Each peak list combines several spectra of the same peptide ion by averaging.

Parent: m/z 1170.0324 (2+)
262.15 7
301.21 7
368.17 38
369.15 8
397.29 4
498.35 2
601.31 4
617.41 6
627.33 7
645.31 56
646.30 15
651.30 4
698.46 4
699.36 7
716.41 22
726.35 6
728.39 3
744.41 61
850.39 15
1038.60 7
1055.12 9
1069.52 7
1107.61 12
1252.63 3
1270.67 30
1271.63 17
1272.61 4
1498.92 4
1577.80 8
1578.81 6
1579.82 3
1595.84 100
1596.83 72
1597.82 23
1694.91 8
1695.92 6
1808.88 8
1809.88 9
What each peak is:
- y2, 262.15
- b3, 368.17
- b3 isotope, 369.15
- b5-H2O, 627.33
- b5, 645.31
- b5 isotope, 646.30
- a6, 716.41
- b6-H2O, 726.35
- b6, 744.41
- y7, 850.39
- y18 2+, 1055.12
- b9, 1069.52
- y10, 1107.61
- y11-H2O, 1252.63
- y11, 1270.67
- y13, 1498.92
- y14-H2O, 1577.80
- y14, 1595.84
- y14 isotope, 1596.83
- y15, 1694.91
- y15 isotope, 1695.92
- y16, 1808.88
- y16 isotope, 1809.88
Candidate peptides:
1. DDHYNVPLDYGTVTVSDWSR: 99%
Modified residues: none | Theoretical neutral mass: 2338.0502 Da | Matched intensity: 83%

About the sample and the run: The biological material was derived from Zea mays. Fragmentation | HCD. Fragment m/z values are accurate only to about 0.5.